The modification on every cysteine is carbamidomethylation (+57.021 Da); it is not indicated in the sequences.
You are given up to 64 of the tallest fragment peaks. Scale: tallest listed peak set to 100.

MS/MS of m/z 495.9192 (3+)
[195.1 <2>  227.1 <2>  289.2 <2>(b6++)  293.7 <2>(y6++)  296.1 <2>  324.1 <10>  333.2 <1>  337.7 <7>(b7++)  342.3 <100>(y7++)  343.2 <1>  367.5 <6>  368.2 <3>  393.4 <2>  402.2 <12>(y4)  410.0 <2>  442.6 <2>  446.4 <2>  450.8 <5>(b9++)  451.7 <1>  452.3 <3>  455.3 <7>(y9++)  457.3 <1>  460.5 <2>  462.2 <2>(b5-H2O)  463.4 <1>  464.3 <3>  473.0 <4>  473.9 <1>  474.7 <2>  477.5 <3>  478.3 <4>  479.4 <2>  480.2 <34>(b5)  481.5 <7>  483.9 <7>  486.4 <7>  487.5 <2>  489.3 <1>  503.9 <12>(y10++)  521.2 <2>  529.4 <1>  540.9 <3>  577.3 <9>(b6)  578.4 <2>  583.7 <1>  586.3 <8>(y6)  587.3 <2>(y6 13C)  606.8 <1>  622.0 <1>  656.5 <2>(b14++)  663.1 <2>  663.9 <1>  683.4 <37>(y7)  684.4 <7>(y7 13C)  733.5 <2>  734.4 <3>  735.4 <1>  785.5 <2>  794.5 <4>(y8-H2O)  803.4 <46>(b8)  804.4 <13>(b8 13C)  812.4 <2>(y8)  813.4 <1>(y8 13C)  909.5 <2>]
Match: HAAAEPPEPPSAGVR 99%
Mods: none
Molecular formula: C64H100N20O21
Share of listed intensity explained: 74%
Bond coverage: 7 of 14

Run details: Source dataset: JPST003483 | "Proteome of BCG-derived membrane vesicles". Sample organism: Mycobacterium tuberculosis variant bovis BCG. Sample details: strain: BCG; material: membrane vesicles; extract: SDS-PAGE in-gel tryptic digest. Protease for the digest: trypsin. Instrument | LTQ Orbitrap Velos Pro. Fragment m/z values are accurate only to about 0.5.